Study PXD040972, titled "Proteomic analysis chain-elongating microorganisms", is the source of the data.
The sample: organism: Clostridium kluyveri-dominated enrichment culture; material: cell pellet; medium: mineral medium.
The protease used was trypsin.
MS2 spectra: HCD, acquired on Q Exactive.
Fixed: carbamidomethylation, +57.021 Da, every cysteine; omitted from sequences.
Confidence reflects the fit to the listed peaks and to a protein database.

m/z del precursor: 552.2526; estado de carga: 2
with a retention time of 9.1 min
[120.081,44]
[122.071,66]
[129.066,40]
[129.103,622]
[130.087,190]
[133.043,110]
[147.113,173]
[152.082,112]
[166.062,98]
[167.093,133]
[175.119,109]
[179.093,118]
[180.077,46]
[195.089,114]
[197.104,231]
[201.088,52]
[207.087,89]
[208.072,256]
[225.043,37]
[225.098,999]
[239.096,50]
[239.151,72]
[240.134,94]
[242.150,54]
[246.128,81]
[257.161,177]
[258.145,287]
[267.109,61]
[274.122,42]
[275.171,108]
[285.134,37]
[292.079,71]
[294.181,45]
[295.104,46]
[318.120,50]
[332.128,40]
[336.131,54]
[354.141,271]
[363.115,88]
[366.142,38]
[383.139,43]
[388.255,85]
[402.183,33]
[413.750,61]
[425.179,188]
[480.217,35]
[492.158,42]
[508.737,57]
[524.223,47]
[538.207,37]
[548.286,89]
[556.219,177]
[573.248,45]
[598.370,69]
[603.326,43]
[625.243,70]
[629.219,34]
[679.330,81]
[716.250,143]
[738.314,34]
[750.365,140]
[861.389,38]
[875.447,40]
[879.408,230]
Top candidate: SHEAMCIQK [very high, 99%]
Formula: C44H74N14O15S2 | Monoisotopic mass: 1102.4900 Da | Error: +0.6 ppm | Bond coverage: 8 of 8 | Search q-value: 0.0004 | Residues whose order the peaks leave open: none
Assignments:
y1-H2O 129.103
y1-NH3 130.087
imm(C(cam)) 133.043
y1 147.113
a2 197.104
int(EA) 201.088
b2-H2O 207.087
b2 225.098
int(IQ) 242.150
int(CI-CO) 246.128
y2-H2O 257.161
y2-NH3 258.145
int(HE) 267.109
int(CI) 274.122
y2 275.171
int(MC) 292.079
int(EAM) 332.128
b3-H2O 336.131
b3 354.141
int(AMC) 363.115
y3 388.255
int(CIQ) 402.183
b4 425.179
int(EAMC) 492.158
y8^2 508.737
b5-H2O 538.207
y4 548.286
b5 556.219
y5 679.330
b6 716.250
y6 750.365
y7-H2O 861.389
y7 879.408